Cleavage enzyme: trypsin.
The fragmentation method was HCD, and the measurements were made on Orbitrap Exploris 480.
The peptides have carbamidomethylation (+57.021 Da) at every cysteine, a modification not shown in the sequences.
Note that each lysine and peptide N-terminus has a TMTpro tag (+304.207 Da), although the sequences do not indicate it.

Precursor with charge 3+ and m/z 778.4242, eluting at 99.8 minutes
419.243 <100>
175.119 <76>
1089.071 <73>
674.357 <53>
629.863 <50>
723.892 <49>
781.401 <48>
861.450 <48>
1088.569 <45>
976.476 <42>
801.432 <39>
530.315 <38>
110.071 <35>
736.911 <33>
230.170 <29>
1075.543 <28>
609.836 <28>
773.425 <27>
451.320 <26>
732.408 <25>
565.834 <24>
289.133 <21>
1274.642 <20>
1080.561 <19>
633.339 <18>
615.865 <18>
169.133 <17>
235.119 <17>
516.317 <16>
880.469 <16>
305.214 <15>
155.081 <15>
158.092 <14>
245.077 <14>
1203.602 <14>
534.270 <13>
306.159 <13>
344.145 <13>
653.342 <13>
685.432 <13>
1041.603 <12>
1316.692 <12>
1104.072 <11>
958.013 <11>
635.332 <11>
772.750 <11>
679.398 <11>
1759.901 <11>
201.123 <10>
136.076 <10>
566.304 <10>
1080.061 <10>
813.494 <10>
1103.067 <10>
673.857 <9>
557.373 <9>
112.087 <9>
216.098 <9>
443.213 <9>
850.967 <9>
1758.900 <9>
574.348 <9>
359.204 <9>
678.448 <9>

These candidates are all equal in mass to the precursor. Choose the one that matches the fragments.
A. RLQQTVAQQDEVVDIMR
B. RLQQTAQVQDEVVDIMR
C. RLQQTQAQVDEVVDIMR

C, namely RLQQTQAQVDEVVDIMR. b and y ions matched to peaks: 14 for A, 16 for B and 19 for C.

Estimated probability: 0.99
Fragment ions:
419.243 y3
175.119 y1
629.863 b8++
861.450 y7
976.476 y8
801.432 b11++
530.315 b6++
736.911 b10++
1075.543 y9
732.408 y6
565.834 b7++
289.133 y2-NH3
1274.642 y11
633.339 y5
305.214 tag ion
158.092 y1-NH3
245.077 DE internal
1203.602 y10
534.270 y4
306.159 y2
344.145 VDE internal
685.432 b3-NH3
1041.603 b6-H2O
958.013 b14++
772.750 parent-NH3+++
679.398 b9++
813.494 b4-NH3
557.373 b2-NH3
112.087 immonium R-NH3
443.213 VDEV internal
850.967 b12++